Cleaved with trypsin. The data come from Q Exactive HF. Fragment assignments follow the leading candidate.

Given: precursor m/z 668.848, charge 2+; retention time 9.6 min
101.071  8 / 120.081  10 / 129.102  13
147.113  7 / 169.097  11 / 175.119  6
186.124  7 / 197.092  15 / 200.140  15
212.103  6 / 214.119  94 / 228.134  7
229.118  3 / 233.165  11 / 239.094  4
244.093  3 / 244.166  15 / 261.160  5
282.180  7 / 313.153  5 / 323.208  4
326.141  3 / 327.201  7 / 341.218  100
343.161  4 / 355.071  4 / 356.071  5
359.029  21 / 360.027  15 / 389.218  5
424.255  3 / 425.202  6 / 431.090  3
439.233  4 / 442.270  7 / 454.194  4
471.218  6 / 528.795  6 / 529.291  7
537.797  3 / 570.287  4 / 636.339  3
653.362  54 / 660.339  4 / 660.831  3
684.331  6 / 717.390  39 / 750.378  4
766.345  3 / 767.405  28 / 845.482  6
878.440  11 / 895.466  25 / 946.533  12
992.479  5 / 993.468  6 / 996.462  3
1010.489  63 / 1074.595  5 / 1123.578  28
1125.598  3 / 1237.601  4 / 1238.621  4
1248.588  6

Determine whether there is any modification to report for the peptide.
No, none to report.

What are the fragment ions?
341.218	y3
214.119	b2
1010.489	y9
653.362	y6
767.405	y7
1123.578	y10
895.466	y8
197.092	b2-NH3
200.140	int NI-CO
244.166	y2
129.102	y1-H2O
878.440	y8-NH3
101.071	imm Q
186.124	a2
147.113	y1
442.270	y4
327.201	b3
228.134	int NI
212.103	int NP
471.218	int NIDQ
425.202	b4-NH3
684.331	b6
993.468	y9-NH3
313.153	int PNT
992.479	y9-H2O
323.208	y3-H2O
750.378	y7-NH3
660.339	parent-NH3++
343.161	int NID
439.233	y8-H2O++
570.287	b5
244.093	int DQ
636.339	y6-NH3
229.118	int ID
424.255	y4-H2O

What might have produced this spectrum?
VNIDQNPNTPPK (near certain, 99%)

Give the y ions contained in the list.
y1, y2, y3, y4, y6, y7, y8, y9 and y10.

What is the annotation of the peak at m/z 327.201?
That's b3 at m/z 327.201, in other words the first 3 residues (VNI), charge 1+.